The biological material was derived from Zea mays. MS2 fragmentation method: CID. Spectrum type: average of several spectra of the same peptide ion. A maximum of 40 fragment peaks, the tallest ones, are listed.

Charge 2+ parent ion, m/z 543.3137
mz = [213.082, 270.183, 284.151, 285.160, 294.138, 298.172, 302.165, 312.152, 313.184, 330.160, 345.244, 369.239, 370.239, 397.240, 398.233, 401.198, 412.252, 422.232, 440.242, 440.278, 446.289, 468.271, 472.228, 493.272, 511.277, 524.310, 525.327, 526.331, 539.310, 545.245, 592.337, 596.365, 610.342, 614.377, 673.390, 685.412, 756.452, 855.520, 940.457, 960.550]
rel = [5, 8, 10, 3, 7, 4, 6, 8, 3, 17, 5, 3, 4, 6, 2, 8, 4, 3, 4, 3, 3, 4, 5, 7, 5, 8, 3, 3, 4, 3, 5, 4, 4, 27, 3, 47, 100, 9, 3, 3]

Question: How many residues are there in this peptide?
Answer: Length: 11 residues.

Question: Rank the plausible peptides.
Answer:
1. (+42.01)-STVAAAPTVVK | confident

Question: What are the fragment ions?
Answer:
m/z 756.452: y8
m/z 685.412: y7
m/z 614.377: y6
m/z 330.160: b3
m/z 855.520: y9
m/z 312.152: b3-H2O
m/z 401.198: b4
m/z 397.240: internal-PTVV
m/z 302.165: a3
m/z 345.244: y3
m/z 213.082: b2-H2O
m/z 472.228: b5
m/z 298.172: internal-PTV
m/z 596.365: y6-H2O
m/z 446.289: y4
m/z 525.327: y5-H2O
m/z 313.184: internal-VAAA

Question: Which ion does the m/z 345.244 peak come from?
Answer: m/z 345.244 is due to y3, that is, the last 3 residues (VVK), charge 1+.

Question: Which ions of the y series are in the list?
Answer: y3, y4, y6, y7, y8 and y9.

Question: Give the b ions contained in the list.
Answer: b3, b4 and b5.